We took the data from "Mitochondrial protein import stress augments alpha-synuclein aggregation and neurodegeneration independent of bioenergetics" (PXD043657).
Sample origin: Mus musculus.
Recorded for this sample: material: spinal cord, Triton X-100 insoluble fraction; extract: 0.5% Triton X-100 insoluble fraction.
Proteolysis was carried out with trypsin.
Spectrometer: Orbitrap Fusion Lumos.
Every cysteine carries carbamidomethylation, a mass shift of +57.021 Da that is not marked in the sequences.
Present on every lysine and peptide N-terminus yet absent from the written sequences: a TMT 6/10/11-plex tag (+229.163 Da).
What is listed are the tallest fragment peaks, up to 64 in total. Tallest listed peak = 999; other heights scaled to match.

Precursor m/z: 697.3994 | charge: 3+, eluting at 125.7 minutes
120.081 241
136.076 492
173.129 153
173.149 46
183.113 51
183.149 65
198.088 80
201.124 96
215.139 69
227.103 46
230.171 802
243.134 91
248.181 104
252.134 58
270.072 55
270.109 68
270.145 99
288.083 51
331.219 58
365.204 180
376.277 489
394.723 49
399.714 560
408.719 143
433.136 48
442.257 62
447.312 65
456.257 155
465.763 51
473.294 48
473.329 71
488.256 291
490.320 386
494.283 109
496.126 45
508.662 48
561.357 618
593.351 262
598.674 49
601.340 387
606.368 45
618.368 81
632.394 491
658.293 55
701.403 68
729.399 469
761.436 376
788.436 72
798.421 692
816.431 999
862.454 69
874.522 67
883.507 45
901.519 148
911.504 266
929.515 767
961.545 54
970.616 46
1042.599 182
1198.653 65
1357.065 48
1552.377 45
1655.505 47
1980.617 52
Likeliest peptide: EELQSLISSLEAANK
Confidence in the match: 0.99
Other candidates: -
Monoisotopic mass: 2089.1672 Da; Precursor mass error: +4.4 ppm; Explained intensity: 68%; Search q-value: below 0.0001; Source protein: COMM domain-containing protein 8 (Commd8, Q9CZG3); Location: 163-177; Protein's organism: Mus musculus
Marked peaks: 816.431 is b5 | 230.171 is tag ion | 929.515 is b6 | 798.421 is b5-H2O | 561.357 is y3 | 632.394 is y4 | 376.277 is y1 | 729.399 is b4 | 601.340 is b3 | 490.320 is y2 | 761.436 is y5 | 488.256 is b2 | 911.504 is b6-H2O | 1042.599 is b7 | 173.129 is int. SL-CO | 901.519 is a6 | 201.124 is int. SL | 243.134 is int. EL | 788.436 is a5 | 215.139 is int. EL-CO | 701.403 is a4 | 874.522 is y6 | 1198.653 is b9-H2O | 331.219 is a1 | 961.545 is y7 | 183.113 is int. SL-H2O | 473.294 is y2-NH3